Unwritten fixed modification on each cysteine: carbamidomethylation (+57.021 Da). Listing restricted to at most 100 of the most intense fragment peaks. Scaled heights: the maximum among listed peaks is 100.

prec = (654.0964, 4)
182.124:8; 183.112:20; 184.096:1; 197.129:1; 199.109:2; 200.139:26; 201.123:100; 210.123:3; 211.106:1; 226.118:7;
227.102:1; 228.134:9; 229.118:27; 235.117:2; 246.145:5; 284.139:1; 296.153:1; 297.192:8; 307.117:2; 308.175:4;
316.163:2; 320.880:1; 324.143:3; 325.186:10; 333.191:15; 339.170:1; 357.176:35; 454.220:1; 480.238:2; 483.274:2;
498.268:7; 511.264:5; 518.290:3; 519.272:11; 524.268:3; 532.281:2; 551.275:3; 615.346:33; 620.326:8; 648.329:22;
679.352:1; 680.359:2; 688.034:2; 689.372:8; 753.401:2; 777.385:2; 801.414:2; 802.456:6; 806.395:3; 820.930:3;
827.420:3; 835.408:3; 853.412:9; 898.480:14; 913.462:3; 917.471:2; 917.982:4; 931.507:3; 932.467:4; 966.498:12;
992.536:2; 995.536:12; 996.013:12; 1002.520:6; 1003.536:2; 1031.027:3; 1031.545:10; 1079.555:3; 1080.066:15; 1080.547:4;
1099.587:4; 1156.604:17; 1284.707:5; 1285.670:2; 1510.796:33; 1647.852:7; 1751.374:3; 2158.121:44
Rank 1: DIQVPAGVWHPEKGPAEIGLWWK (0.99)
Calculated mass: 2612.3540 Da; Precursor error: +1.0 ppm; Share of listed intensity explained: 63%; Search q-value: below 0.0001; Protein match: Methyltransferase (SMACR_03857, A0A8S9A429); Position in protein: 291-313; Protein's organism: Sordaria macrospora; Order not fixed by the main ion series: D1-I2, G7-V8, P11-E12, G19-L20, W22-K23
Peak identities:
333.191 → y2 +WK
519.272 → y3 +W
689.372 → y5 +GL
802.456 → y6 +I
931.507 → y7 +E
1002.520 → y8 +A
1099.587 → y9 +P
1156.604 → y10 +G
1284.707 → y11 +K
1510.796 → y13 +PE
1647.852 → y14 +H
917.471 → y15++ +W
995.536 → y17++ +GV
1031.027 → y18++ +A
2158.121 → y19 +P
1079.555 → y19++
229.118 → b2 +DI
357.176 → b3 +Q
966.498 → b9
316.163 → y2-NH3
211.106 → b2-H2O
339.170 → b3-H2O
201.123 → a2
197.129 → internal VP
200.139 → internal QV-CO
226.118 → internal PAG
227.102 → internal PE
228.134 → internal QV
235.117 → internal HP
324.143 → internal WH
325.186 → internal QVP
511.264 → internal PAGVW

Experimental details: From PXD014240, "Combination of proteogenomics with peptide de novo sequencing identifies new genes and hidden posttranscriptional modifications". Organism of origin: Sordaria macrospora. Sample details: strain: R19027 (wild type); genotype: wild type; genome: PRJNA391581; material: mycelium; time: 7 days; medium: BMM liquid medium; method: trypsin digestion, pH 8. The sample was digested using trypsin.